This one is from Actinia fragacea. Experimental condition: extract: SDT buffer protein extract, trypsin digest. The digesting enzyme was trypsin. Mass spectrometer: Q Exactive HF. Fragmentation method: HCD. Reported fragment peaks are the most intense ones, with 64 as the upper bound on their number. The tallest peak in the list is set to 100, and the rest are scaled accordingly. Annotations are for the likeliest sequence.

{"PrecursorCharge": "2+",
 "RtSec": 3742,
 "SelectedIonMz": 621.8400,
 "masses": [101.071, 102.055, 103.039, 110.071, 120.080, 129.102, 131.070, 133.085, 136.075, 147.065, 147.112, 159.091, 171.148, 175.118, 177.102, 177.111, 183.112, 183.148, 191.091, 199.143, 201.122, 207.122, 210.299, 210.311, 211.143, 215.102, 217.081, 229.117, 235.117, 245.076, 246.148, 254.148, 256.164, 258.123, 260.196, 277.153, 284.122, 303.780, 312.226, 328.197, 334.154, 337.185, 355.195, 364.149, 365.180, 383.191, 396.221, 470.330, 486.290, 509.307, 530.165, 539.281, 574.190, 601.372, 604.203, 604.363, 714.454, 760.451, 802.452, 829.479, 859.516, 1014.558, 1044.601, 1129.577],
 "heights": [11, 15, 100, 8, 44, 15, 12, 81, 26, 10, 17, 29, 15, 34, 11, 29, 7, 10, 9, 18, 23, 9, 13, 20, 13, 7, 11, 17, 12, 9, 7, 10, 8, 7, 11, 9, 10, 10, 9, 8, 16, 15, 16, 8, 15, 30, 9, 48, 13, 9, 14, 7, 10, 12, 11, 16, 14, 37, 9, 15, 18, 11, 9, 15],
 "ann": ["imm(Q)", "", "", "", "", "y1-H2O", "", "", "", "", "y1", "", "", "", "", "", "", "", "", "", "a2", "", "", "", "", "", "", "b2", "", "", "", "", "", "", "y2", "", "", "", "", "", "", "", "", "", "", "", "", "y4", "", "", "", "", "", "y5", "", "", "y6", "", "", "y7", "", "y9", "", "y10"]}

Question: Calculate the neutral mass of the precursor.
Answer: The neutral mass is 1241.665 Da, from (m/z − 1.00728) × 2.

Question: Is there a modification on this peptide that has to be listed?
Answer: None to report.

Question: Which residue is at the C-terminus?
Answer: Lysine, K.

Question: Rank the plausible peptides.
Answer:
1. IDGQDLMPLLK: high

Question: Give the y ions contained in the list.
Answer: y1, y2, y4, y5, y6, y7, y9 and y10.

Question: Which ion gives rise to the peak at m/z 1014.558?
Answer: The ion at m/z 1014.558 is y9, corresponding to the last 9 residues (GQDLMPLLK), charge 1+.

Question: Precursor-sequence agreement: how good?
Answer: The m/z should be 621.8418 in theory, so the error is -2.8 ppm.

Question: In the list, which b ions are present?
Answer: b2.